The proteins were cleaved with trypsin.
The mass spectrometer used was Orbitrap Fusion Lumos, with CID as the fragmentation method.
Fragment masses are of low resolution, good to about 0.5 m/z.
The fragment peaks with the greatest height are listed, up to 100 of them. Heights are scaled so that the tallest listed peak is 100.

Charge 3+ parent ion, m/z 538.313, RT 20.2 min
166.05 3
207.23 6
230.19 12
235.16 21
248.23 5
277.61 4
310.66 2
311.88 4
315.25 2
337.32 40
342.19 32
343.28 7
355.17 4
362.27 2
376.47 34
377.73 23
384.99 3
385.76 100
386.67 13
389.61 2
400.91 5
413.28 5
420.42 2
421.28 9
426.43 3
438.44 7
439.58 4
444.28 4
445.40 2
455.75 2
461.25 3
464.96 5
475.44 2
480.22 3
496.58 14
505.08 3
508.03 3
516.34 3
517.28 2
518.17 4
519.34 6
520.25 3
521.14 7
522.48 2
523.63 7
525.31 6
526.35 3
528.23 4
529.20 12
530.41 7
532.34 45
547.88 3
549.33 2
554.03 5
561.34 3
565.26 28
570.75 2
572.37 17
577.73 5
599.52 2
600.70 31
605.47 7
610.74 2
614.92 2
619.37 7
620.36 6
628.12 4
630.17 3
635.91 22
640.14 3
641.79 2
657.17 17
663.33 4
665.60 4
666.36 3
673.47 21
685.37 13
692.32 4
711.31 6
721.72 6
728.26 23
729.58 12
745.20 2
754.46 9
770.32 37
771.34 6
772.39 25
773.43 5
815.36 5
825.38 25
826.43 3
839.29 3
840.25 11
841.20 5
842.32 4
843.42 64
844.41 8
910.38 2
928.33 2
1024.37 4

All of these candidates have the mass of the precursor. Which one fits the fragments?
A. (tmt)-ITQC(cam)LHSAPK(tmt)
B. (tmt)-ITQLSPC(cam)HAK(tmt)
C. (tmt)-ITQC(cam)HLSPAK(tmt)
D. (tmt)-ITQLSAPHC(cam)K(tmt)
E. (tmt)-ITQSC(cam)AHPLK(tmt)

The peptide is (tmt)-ITQLSAPHC(cam)K(tmt) (D).

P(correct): 99%
Interpreted peaks:
673.47 y3 +HC(cam)K(tmt)
337.32 y3 2+
770.32 y4 +P
385.76 y4 2+
421.28 y5 2+ +A
928.33 y6 +S
635.91 y9 2+ +TQL
444.28 b2 +(tmt)-IT
572.37 b3 +Q
685.37 b4 +L
772.39 b5 +S
843.42 b6 +A
754.46 b5-H2O
377.73 b5-H2O 2+
825.38 b6-H2O
532.34 parent-H2O 3+
771.34 y4 isotope
773.43 b5 isotope
844.41 b6 isotope